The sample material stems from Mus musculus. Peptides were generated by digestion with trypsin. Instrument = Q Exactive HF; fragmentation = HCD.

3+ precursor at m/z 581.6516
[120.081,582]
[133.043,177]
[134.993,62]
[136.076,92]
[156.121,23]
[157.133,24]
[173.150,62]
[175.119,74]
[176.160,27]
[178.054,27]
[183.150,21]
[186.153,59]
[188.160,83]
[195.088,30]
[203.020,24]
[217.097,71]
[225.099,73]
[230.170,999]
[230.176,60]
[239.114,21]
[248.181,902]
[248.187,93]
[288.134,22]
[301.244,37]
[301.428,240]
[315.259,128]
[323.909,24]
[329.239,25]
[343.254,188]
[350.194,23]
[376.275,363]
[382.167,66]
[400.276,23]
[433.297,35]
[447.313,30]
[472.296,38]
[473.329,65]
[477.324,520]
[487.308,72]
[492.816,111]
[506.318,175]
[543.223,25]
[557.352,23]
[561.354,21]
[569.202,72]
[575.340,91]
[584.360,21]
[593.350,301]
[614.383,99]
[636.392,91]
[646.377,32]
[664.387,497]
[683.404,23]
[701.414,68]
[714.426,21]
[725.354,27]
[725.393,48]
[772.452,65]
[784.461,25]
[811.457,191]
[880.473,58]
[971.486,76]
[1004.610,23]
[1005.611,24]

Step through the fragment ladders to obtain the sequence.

The uncharged mass of the precursor at m/z 581.6516 (3+) is 1741.933 Da.

y series, C-terminal end first, starting from the mass of water plus a proton (19.018):
y1 376.275: +357.257 = K(+229.16)
y2 477.324: +101.049 = T
y3 614.383: +137.059 = H
y4 701.414: +87.031 = S
y5 772.452: +71.038 = A
Interval from the last y ion to the full peptide (MH+): 970.49 = a gap that this step does not resolve

Beginning at a proton (1.007), read the b ions from the N-terminus:
b1 343.254: +342.247 = L/I with the terminal +229.16
b2 506.318: +163.064 = Y
b3 593.350: +87.032 = S
b4 664.387: +71.037 = A
b5 811.457: +147.070 = F
b6 971.486: +160.029 = C(+57.02)

Spectrum assigned to [TMT6plex]-LYSAFC[Carbamidomethyl]ASHTK[TMT6plex] (calc. 1741.923 Da). Telling L from I takes more than these masses.

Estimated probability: 0.99
Explained peaks:
y1: 376.275
y2: 477.324
y3: 614.383
y4: 701.414
y5: 772.452
b1: 343.254
b2: 506.318
b3: 593.350
b4: 664.387
b5: 811.457
b6: 971.486
y4-H2O: 683.404
b3-H2O: 575.340
b4-H2O: 646.377
a1: 315.259
a4: 636.392
int. SH: 225.099
int. HT: 239.114
imm(F): 120.081
imm(C(cam)): 133.043
imm(Y): 136.076
intact tag: 230.170